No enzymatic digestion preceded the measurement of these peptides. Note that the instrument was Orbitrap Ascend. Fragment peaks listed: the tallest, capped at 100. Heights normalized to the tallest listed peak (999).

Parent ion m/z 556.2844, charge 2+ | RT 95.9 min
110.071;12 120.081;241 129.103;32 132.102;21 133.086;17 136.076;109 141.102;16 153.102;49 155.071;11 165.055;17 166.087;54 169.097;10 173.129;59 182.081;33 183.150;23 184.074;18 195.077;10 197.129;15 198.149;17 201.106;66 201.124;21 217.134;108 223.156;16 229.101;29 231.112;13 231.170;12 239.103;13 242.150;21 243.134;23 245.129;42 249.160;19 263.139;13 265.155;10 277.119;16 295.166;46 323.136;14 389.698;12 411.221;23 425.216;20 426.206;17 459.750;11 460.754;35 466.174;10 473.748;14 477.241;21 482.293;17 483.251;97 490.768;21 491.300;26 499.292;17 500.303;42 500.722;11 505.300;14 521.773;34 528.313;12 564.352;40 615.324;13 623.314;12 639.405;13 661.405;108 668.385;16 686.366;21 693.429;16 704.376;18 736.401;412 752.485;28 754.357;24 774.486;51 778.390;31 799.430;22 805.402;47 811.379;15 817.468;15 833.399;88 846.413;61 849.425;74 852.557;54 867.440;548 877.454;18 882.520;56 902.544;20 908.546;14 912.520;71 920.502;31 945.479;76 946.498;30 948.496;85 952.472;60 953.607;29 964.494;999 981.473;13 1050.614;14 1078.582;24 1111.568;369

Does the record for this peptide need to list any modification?
Modifications to report: none.

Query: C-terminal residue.
Leucine or isoleucine, symbol L/I.

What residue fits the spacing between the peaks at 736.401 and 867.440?
Difference 131.039, in line with methionine (M) (residue mass 131.040).

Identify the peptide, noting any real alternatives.
- FPMGDRLYI [very high, 99%]

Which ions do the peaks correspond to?
132.102 (y1), 295.166 (y2), 564.352 (y4), 736.401 (y6), 867.440 (y7), 964.494 (y8), 245.129 (b2), 849.425 (y7-H2O), 425.216 (y7-H2O²⁺), 473.748 (y8-H2O²⁺), 217.134 (a2), 1111.568 (precursor), 201.106 (int. PM-CO), 229.101 (int. PM), 120.081 (imm. F), 136.076 (imm. Y)